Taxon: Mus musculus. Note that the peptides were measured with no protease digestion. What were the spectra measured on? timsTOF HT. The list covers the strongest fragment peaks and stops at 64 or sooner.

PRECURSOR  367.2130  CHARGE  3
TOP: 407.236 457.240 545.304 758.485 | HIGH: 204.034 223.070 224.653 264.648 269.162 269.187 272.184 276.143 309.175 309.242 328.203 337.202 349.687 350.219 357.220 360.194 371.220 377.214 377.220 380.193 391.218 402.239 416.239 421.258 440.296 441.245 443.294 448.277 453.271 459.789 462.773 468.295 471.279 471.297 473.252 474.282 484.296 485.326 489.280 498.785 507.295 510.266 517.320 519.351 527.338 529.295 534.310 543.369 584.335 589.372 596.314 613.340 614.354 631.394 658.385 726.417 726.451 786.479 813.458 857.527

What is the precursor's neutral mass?
Take the m/z, subtract 1.00728, multiply what remains by 3, and you get 1098.617 Da.

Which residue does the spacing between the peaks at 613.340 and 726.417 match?
The difference is 113.077, which corresponds to leucine or isoleucine (L/I), residue mass 113.084.

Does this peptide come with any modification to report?
No reportable modification.

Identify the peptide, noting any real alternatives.
1. SAKSIRSTLH (near certain, 99%)

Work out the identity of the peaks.
269.162 y2 | 457.240 y4 | 613.340 y5 | 726.417 y6 | 813.458 y7 | 407.236 y7(2+) | 471.279 y8(2+) | 416.239 b8(2+) | 596.314 y5-17 | 462.773 y8-17(2+)

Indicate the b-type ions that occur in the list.
b8.

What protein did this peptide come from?
Aspartoacylase (Aspa, Q8R3P0), residues 303 to 312.

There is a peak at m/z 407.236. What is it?
What appears at m/z 407.236 is y7(2+), namely the last 7 residues (SIRSTLH), charge 2+.